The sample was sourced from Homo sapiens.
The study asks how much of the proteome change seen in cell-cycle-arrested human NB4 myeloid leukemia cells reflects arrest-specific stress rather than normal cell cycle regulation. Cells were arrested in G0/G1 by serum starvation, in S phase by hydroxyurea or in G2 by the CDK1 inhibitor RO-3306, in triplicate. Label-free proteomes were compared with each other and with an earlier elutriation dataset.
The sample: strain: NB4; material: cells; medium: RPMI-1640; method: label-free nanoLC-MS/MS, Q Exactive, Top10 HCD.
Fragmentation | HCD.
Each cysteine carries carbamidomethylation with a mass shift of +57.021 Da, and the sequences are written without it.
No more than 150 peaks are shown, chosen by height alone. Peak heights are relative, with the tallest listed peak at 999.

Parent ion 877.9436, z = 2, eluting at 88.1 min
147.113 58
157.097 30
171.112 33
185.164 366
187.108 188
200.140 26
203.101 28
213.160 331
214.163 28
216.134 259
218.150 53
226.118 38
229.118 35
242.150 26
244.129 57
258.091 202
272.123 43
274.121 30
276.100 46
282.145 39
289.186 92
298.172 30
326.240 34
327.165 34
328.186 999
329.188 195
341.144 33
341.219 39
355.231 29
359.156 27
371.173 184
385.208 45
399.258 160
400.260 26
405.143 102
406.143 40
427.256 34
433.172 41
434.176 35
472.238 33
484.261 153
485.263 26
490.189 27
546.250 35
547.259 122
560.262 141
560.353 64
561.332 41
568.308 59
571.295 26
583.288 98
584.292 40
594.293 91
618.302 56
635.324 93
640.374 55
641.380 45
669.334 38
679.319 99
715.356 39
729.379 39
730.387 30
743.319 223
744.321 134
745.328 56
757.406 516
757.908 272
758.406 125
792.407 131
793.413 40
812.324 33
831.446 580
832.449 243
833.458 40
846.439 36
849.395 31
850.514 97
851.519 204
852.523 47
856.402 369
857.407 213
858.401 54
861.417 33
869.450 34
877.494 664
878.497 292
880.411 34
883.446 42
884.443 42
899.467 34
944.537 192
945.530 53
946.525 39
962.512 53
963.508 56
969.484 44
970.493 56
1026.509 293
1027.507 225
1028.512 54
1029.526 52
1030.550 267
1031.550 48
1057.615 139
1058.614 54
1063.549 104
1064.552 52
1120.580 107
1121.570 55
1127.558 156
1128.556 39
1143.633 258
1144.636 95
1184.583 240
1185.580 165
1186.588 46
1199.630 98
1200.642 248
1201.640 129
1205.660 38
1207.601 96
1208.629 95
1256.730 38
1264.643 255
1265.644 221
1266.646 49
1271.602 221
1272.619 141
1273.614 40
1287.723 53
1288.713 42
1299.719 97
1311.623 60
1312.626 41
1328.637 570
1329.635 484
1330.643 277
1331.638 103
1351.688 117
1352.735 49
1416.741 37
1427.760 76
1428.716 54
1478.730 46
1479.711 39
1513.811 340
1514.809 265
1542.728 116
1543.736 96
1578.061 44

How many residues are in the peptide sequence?
Number of residues: 17.

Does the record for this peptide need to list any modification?
Yes, the peptide carries oxidation on M13.

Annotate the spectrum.
y1 +K (147.113), y2 +A (218.150), y3 +A (289.186), y5 +M(+15.99)F (583.288), y6 +C (743.319), y7 +L (856.402), y8 +I (969.484), y9 +G (1026.509), y10 +T (1127.558), y11 +G (1184.583), y12 +S (1271.602), y13 +G (1328.637), y15 +DV (1542.728), b2 +VL (213.160), b3 +D (328.186), b4 +V (427.256), b8 (729.379), b10 +GI (899.467), y2-18 (200.140), y6-64 (679.319), y7-64 (792.407), y9-64 (962.512), y11-64 (1120.580), y13-17 (1311.623), y15-64 (1478.730), a2 (185.164), a4 (399.258), internal VGS-18 (226.118), internal VGS (244.129), internal DVG (272.123), internal DVGS (359.156), internal LDVG (385.208), b2 M+1 (214.163), b3 M+1 (329.188), a4 M+1 (400.260), y5 M+1 (584.292), b8 M+1 (730.387), y6 M+1 (744.321), y6 M+2 (745.328), y7-64 M+1 (793.413), y7 M+1 (857.407), y9-64 M+1 (963.508), y9 M+1 (1027.507), y9 M+2 (1028.512), y10 M+1 (1128.556), y11 M+1 (1185.580), y11 M+2 (1186.588), y13-17 M+1 (1312.626), y13 M+1 (1329.635), y13 M+2 (1330.643), y13 M+3 (1331.638), y15 M+1 (1543.736)

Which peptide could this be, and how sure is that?
1. VLDVGSGTGILCM(+15.99)FAAK	0.99

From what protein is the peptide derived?
Protein arginine N-methyltransferase 1 (PRMT1, Q99873), residues 92 to 108.